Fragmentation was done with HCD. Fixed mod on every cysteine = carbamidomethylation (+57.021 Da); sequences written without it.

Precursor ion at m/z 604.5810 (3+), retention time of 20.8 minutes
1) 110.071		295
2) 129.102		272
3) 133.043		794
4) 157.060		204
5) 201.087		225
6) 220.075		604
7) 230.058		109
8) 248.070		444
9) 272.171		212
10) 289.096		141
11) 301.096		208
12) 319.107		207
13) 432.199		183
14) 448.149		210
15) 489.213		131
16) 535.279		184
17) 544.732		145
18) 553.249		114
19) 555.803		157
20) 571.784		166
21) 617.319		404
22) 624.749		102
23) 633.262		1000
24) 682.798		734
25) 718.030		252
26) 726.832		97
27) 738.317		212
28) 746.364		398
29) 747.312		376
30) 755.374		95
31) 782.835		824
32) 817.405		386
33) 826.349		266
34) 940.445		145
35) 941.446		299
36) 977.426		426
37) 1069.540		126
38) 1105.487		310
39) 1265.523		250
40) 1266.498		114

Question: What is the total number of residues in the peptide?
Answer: 15 amino acid residues.

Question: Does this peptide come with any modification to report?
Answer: No, there is none to report.

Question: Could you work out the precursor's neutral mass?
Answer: 1810.721 Da; that is (m/z − 1.00728) times 3.

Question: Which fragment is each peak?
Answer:
  133.043 a1
  201.087 int AE
  220.075 a2
  230.058 b2-H2O
  248.070 b2
  272.171 y2
  289.096 int CQ
  301.096 b3-H2O
  319.107 b3
  432.199 y3
  448.149 b4
  489.213 y8 2+
  544.732 y9-NH3 2+
  553.249 y9 2+
  617.319 y5
  624.749 y10-NH3 2+
  633.262 y10 2+
  682.798 y11 2+
  738.317 y12-H2O 2+
  746.364 y6
  747.312 y12 2+
  782.835 y13 2+
  817.405 y7
  826.349 y14 2+
  977.426 y8
  1105.487 y9
  1265.523 y10

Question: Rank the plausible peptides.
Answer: CSAEVCQCAEGKCPR, very high

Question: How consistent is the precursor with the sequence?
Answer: Theoretical m/z 604.5812; mass error -0.4 ppm.

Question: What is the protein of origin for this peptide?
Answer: Complement C4-A (C4A, P0C0L4), residues 1583 to 1597; the same sequence is also encoded elsewhere (other genes: 1).

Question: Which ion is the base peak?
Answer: m/z 633.262 is y10 2+: the last 10 residues (CQCAEGKCPR), charge 2+.